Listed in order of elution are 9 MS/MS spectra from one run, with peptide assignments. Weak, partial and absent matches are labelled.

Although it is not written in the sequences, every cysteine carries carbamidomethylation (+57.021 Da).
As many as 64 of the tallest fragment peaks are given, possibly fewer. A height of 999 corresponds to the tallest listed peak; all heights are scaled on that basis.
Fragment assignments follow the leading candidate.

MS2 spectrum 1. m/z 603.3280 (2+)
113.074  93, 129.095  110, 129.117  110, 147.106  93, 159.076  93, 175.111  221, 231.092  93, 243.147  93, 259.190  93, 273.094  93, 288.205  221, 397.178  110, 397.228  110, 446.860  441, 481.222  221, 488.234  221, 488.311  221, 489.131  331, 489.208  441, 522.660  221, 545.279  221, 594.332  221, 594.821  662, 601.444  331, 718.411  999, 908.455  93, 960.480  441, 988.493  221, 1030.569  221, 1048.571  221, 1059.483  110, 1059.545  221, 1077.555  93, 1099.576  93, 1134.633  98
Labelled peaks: 718.411 y7; 1134.633 y11; 159.076 b2; 960.480 b10; 1059.545 b11; 1030.569 y10-NH3; 594.332 precursor-H2O 2+; 594.821 precursor-NH3 2+
Proposed peptide: ASSNKGSSQLVK
Estimated probability: 65%
Could also be: anything else - 35%

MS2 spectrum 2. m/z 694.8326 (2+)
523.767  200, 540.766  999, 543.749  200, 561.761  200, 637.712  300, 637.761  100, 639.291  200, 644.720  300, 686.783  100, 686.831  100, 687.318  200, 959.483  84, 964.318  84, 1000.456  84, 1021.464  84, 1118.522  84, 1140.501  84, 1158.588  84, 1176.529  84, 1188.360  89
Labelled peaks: none made
Proposed peptide: no confident match

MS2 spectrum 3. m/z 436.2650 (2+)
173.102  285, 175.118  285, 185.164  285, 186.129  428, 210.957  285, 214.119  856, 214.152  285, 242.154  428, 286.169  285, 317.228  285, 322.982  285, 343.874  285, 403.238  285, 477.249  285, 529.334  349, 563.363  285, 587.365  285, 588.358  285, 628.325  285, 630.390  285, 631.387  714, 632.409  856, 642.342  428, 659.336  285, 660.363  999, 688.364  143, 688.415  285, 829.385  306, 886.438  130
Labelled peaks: none made
Proposed peptide: none found

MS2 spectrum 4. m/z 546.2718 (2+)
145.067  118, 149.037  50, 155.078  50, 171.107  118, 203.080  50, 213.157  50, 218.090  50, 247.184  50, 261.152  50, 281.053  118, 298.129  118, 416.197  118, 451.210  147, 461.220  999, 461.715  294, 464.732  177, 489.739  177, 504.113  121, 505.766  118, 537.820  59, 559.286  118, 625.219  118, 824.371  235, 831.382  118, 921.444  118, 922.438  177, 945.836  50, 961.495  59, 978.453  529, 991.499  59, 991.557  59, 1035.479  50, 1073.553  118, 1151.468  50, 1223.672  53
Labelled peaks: 261.152 y2; 416.197 y8 2+; 978.453 y9; 489.739 y9 2+; 831.382 b8
Proposed peptide: IFPEDAASNK
Estimated probability: 35%
Could also be: LGPNDGEYVK - 10%; anything else - 55%
More than one sequence is compatible with the scan.

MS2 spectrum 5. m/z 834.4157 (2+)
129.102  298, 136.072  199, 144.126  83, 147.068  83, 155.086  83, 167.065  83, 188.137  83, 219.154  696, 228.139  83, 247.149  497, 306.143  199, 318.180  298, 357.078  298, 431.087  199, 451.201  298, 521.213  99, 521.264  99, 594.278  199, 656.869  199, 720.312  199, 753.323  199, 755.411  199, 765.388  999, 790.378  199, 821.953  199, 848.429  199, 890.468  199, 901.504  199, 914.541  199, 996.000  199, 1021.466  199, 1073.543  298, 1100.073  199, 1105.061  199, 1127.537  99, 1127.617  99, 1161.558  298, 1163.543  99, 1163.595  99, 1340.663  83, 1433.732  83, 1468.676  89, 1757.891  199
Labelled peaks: none made
Proposed peptide: no peptide assigned

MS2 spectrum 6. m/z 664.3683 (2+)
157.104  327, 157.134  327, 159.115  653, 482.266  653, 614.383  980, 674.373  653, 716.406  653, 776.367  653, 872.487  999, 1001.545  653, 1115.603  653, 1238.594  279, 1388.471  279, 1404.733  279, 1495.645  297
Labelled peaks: 872.487 y8; 1001.545 y9; 1115.603 y10
Proposed peptide: LVNEERGSAKPK
Estimated probability: 55%
Could also be: anything else - 45%

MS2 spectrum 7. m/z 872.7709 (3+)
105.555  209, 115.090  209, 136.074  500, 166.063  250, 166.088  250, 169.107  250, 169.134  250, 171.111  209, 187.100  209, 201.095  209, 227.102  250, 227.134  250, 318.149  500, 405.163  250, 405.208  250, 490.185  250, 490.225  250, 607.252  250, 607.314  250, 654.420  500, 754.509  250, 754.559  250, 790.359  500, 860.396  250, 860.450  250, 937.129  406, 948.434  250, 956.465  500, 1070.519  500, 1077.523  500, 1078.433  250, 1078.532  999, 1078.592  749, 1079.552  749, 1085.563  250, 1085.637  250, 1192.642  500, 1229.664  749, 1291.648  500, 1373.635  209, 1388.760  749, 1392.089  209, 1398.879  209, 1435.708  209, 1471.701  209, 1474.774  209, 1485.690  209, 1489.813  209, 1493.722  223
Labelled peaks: none made
Proposed peptide: unidentified

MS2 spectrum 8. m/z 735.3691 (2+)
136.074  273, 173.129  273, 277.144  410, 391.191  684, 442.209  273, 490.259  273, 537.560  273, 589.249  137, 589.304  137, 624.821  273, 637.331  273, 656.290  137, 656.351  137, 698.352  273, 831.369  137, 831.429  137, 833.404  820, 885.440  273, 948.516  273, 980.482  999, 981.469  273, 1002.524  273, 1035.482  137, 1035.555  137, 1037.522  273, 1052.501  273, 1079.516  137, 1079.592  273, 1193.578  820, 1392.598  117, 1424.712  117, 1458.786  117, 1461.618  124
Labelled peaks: 833.404 y6; 980.482 y7; 1079.516 y8; 1193.578 y9; 391.191 b3; 490.259 b4; 637.331 b5; 136.074 Y immonium
Proposed peptide: YINVFPWNFNR
Estimated probability: 75%
Could also be: anything else - 25%

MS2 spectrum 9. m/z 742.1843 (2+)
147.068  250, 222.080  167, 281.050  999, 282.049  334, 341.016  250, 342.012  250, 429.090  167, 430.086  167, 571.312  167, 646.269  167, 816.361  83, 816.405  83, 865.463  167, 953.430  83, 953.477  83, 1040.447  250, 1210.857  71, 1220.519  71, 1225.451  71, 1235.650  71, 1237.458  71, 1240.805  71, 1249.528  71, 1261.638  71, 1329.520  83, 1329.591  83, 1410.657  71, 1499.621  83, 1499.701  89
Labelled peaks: none made
Proposed peptide: unidentified

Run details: Conditions of this sample: organism: Schwanniomyces etchellsii; strain: CECT 11406; material: yeast cells. Protein digestion was performed with trypsin. Instrument = TripleTOF 6600+.